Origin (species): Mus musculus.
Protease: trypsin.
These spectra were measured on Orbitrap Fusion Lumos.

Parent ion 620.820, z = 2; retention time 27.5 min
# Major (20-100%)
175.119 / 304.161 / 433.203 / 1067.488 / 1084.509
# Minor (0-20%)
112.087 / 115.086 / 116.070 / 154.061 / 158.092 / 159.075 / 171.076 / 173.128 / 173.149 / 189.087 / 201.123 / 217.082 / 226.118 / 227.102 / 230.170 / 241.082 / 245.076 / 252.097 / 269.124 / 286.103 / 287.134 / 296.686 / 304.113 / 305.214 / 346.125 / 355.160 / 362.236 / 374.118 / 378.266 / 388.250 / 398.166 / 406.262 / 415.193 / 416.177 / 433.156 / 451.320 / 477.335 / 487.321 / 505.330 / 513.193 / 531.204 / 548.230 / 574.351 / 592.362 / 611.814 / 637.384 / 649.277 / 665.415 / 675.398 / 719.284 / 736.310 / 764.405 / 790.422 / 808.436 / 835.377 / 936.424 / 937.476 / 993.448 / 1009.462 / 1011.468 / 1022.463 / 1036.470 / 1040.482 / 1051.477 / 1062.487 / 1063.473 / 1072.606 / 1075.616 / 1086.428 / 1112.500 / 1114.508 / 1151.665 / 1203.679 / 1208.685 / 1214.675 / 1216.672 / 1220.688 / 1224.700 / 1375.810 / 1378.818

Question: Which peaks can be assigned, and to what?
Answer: 112.087 immonium R-NH3 | 158.092 y1-NH3 | 175.119 y1 | 286.103 int STD-H2O | 287.134 y2-NH3 | 304.113 int STD | 304.161 y2 | 305.214 intact tag | 346.125 int TDE | 374.118 int DEE | 378.266 a1 | 406.262 b1 | 415.193 y3-H2O | 416.177 y3-NH3 | 433.156 int STDE | 433.203 y3 | 477.335 a2 | 487.321 b2-H2O | 505.330 b2 | 531.204 y4-NH3 | 548.230 y4 | 574.351 b3-H2O | 592.362 b3 | 611.814 prec-H2O++ | 649.277 y5 | 675.398 b4-H2O | 719.284 y6-NH3 | 736.310 y6 | 790.422 b5-H2O | 808.436 b5 | 835.377 y7 | 937.476 b6

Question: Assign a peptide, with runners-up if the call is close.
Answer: [TMTpro]-TVSTDEER (near certain)

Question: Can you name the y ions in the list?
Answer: y1, y2, y3, y4, y5, y6 and y7.